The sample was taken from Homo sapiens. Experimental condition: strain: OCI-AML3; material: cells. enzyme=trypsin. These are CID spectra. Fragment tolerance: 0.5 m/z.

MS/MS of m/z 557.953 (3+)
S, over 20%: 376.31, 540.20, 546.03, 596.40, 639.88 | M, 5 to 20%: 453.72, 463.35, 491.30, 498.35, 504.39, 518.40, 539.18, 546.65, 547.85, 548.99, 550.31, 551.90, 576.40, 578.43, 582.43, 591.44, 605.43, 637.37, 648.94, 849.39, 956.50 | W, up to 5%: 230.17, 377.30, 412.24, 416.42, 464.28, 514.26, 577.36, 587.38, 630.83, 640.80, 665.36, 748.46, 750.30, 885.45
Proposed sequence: unassigned
Neutral mass: 1670.837 Da